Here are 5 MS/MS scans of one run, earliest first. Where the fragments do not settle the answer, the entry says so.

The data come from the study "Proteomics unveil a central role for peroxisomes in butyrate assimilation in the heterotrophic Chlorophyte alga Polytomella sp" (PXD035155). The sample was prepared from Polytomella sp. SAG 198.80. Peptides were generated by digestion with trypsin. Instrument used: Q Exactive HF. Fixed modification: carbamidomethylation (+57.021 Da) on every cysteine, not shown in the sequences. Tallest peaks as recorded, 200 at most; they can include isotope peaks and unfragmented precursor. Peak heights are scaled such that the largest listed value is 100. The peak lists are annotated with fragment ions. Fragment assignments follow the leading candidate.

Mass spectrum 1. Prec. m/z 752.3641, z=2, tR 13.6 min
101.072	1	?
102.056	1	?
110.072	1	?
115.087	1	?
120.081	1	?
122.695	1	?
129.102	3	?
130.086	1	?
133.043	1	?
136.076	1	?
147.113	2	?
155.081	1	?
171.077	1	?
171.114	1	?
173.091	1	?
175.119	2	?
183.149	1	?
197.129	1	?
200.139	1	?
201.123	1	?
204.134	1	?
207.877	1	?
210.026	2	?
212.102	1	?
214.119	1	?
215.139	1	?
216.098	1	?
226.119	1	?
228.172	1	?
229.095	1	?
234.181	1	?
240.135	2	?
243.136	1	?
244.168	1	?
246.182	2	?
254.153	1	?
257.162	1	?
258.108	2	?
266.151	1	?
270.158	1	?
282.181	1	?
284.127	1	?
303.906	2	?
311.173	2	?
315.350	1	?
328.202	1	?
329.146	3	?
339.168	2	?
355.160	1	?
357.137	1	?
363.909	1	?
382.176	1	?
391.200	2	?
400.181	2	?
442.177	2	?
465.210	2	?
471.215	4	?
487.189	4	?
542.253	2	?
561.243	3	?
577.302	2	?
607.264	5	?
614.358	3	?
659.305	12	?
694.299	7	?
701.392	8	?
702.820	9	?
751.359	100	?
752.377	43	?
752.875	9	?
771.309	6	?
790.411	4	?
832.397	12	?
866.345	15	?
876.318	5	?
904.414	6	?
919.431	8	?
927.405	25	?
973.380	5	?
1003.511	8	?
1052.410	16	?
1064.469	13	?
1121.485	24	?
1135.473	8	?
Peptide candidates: no confident match

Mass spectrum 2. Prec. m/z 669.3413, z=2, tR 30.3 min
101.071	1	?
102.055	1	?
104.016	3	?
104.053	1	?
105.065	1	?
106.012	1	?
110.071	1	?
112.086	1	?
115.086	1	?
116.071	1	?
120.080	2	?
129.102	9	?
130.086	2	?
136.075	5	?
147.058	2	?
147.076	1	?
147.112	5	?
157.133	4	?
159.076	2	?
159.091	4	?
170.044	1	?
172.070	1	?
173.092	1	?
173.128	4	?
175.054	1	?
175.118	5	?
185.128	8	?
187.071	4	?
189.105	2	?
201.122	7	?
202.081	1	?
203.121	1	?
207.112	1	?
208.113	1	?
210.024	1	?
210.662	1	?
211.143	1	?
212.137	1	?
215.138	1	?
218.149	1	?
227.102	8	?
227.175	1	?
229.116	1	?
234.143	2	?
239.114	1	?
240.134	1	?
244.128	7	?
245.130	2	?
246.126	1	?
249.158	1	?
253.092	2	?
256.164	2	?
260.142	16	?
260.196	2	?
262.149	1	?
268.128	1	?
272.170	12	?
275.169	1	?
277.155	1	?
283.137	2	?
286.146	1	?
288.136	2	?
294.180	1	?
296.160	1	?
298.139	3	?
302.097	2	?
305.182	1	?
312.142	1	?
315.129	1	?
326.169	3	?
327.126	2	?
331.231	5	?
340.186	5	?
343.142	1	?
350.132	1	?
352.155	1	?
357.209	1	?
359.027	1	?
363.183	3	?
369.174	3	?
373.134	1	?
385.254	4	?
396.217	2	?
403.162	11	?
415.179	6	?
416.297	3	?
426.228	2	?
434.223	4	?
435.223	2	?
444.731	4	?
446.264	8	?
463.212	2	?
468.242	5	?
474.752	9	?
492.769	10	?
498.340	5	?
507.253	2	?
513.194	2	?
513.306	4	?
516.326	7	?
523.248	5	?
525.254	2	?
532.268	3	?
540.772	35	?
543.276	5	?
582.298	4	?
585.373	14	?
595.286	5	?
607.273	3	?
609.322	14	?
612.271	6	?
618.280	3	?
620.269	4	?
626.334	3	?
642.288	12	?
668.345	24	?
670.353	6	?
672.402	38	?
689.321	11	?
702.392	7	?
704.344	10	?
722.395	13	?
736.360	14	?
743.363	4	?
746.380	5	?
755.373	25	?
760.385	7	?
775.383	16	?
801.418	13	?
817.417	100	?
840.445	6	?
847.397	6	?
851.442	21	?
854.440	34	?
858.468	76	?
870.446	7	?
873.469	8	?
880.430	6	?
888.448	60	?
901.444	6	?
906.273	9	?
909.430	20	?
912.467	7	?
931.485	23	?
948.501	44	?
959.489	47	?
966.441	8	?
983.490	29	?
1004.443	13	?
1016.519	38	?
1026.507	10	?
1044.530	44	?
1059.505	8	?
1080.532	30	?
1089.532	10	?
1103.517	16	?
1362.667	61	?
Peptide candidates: unidentified

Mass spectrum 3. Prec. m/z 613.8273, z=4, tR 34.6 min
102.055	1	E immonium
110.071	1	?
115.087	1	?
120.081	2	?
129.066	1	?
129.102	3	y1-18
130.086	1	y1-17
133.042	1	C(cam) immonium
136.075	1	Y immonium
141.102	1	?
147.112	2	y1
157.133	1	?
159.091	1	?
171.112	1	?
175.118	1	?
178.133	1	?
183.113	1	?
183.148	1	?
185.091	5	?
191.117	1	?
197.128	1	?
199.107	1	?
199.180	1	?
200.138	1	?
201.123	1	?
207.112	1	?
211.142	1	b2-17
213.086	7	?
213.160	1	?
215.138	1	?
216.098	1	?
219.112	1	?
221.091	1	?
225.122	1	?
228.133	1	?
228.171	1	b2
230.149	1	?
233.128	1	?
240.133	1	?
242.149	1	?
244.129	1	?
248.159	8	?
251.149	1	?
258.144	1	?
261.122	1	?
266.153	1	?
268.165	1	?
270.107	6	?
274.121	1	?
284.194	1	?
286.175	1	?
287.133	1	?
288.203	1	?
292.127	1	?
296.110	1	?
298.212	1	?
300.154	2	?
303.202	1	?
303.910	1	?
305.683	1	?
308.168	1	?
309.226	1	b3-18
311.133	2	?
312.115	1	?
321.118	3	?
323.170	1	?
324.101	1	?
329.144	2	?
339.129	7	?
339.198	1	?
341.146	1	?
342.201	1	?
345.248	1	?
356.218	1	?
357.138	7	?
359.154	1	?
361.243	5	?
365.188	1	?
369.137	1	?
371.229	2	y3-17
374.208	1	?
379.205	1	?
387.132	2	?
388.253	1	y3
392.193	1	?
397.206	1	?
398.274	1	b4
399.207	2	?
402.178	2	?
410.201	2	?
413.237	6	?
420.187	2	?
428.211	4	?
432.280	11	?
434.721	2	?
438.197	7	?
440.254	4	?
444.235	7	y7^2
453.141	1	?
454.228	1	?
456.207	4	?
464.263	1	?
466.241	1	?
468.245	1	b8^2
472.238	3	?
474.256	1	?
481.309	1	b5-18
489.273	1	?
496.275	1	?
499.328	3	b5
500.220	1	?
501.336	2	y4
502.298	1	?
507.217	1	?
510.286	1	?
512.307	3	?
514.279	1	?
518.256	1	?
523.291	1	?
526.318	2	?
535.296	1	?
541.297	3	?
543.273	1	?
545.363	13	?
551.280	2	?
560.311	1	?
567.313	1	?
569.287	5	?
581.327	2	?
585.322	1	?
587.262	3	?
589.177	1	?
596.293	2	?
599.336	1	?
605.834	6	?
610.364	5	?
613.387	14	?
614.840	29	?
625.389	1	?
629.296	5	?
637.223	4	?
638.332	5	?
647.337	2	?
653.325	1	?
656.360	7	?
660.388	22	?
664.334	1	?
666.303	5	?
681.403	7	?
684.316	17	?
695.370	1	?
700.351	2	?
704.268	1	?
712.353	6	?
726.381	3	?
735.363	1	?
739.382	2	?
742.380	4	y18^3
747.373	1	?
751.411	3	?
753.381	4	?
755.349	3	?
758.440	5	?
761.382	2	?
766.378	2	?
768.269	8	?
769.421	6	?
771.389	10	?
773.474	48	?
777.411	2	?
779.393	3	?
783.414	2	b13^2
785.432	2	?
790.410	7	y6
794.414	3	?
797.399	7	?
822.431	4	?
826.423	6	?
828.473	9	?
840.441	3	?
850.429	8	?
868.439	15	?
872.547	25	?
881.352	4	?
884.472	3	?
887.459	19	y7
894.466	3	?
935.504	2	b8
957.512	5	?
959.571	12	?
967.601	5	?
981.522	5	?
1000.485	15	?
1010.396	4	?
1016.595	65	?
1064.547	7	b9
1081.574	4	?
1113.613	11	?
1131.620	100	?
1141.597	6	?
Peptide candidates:
1. KVVATLCYEKPYLPECLQLK, 0.60
Likely co-fragmented peptide: IIEIGGDAIVVK (2+), giving y3 345.248, b3 356.218, b5 526.318, y8 758.440

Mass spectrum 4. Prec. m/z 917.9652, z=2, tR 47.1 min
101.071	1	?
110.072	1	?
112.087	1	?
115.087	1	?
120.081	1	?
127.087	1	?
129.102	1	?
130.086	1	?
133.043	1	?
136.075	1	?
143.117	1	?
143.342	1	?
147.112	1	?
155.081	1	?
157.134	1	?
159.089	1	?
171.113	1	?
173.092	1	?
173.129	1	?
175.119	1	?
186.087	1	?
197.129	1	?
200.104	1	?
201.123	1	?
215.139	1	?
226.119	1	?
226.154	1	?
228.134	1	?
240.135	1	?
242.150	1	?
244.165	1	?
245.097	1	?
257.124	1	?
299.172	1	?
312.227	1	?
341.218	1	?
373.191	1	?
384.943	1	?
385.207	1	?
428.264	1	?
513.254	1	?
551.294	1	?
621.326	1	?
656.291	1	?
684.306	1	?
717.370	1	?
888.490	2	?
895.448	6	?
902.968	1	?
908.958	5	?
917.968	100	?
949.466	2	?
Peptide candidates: no peptide assigned

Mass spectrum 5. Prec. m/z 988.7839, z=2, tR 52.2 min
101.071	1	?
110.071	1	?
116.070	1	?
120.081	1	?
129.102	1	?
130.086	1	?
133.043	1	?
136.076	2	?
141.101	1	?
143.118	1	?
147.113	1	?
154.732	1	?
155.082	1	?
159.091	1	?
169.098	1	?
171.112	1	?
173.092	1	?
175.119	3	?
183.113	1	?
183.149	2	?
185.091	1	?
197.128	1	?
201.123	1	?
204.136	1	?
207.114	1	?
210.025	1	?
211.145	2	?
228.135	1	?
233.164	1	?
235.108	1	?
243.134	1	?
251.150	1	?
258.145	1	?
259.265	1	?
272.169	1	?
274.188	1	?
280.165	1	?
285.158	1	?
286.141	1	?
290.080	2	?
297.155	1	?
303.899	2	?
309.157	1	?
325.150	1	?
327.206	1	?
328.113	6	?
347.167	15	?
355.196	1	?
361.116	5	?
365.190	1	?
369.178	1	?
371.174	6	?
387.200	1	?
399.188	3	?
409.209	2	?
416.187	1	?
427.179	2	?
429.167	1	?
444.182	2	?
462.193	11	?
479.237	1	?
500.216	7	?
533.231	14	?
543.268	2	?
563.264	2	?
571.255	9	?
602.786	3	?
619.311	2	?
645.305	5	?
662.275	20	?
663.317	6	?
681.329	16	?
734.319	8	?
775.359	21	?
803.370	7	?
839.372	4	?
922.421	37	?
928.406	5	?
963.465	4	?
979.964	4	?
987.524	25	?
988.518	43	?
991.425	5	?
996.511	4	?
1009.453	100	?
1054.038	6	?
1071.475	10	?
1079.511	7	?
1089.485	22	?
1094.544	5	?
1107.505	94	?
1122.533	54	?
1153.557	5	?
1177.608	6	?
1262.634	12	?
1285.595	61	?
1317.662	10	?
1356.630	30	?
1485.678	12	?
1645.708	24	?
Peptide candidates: not identified